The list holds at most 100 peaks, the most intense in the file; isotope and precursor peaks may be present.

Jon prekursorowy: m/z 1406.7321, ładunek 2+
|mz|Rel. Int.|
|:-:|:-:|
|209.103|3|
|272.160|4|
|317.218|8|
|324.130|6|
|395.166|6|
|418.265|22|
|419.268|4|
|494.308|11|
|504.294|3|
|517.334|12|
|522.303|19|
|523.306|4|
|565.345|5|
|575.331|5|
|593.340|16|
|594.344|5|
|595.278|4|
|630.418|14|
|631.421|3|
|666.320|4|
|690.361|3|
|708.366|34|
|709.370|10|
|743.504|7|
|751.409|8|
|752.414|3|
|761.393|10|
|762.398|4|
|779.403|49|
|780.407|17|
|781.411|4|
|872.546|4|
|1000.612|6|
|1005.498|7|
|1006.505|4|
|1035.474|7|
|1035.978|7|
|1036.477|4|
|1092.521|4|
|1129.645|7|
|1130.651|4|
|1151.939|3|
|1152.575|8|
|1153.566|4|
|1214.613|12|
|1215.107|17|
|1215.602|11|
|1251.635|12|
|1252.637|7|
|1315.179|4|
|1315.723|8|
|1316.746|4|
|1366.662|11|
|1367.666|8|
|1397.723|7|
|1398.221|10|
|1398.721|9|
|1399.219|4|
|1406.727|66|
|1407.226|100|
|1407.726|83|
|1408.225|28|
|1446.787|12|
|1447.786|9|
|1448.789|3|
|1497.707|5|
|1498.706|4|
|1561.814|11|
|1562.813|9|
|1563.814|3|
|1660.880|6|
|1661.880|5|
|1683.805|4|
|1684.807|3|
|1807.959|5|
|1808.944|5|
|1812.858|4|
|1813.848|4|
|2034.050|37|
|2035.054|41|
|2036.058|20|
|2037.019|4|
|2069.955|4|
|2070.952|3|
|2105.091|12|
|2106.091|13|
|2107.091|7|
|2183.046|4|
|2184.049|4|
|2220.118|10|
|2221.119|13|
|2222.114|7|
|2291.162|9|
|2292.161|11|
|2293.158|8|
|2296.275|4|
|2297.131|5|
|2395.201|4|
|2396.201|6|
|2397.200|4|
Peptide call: LASIHADAPEFVDMSVEQEILVTGIK
Assignment confidence: firm, 99%
PTMs: none
Elemental formula: C125H202N30O41S
Theoretical neutral mass: 2811.4364 Da
Precursor error: +4.7 ppm
Explained intensity: 95%
Bonds covered: 19 of 25
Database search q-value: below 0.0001
Source protein: ATP synthase subunit beta (A0A7M6UFJ1)
Residues: 154-179
Organism: Nasonia vitripennis
Observed mass: 2811.450 Da
Residues the ladder does not order: L1-S3, P9-E10, S15-V16, G24-K26
Fragment annotation:
1407.226 → precursor++ isotope
1407.726 → precursor++ 2nd isotope
1406.727 → precursor++
779.403 → b8
2035.054 → y18 isotope
2034.050 → y18
708.366 → b7
1408.225 → precursor++ 3rd isotope
418.265 → y4
2036.058 → y18 2nd isotope
522.303 → b5
780.407 → b8 isotope
1215.107 → y22++ isotope
593.340 → b6
630.418 → y6
2106.091 → y19 isotope
2221.119 → y20 isotope
1446.787 → y13
1214.613 → y22++
517.334 → y5
2105.091 → y19
1251.635 → b12
2292.161 → y21 isotope
1561.814 → y14
1215.602 → y22++ 2nd isotope
1366.662 → b13
494.308 → a5
1398.221 → precursor-H2O++ isotope
2220.118 → y20
761.393 → b8-H2O
709.370 → b7 isotope
1562.813 → y14 isotope
2291.162 → y21
1398.721 → precursor-H2O++ 2nd isotope
1447.786 → y13 isotope
1152.575 → b11
751.409 → a8
317.218 → y3
1367.666 → b13 isotope
2293.158 → y21 2nd isotope
2222.114 → y20 2nd isotope
1252.637 → b12 isotope
2107.091 → y19 2nd isotope
1035.474 → b19++
1397.723 → precursor-H2O++
1129.645 → y10
1005.498 → b10
1035.978 → b19++ isotope
743.504 → y7
324.130 → internal-HAD
2396.201 → b22 isotope
395.166 → internal-HADA
1000.612 → y9
1660.880 → y15
1497.707 → b14
1807.959 → y16
575.331 → b6-H2O
565.345 → a6
594.344 → b6 isotope
1661.880 → y15 isotope
523.306 → b5 isotope
2184.049 → b20 isotope
2395.201 → b22
1399.219 → precursor-H2O++ 3rd isotope
1498.706 → b14 isotope
2183.046 → b20
1812.858 → b17
419.268 → y4 isotope
272.160 → b3
781.411 → b8 2nd isotope
2397.200 → b22 2nd isotope
1813.848 → b17 isotope
1130.651 → y10 isotope
872.546 → y8
1683.805 → b16
1006.505 → b10 isotope
2069.955 → b19
762.398 → b8-H2O isotope
1036.477 → b19++ 2nd isotope
2070.952 → b19 isotope
1563.814 → y14 2nd isotope
631.421 → y6 isotope
1684.807 → b16 isotope
209.103 → internal-HA
504.294 → b5-H2O
1448.789 → y13 2nd isotope
752.414 → a8 isotope
690.361 → b7-H2O

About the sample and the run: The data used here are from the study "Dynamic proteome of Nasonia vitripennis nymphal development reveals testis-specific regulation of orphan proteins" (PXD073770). Sample organism: Nasonia vitripennis. Digestion protease: trypsin. The mass spectrometer used for acquisition was Q Exactive HF.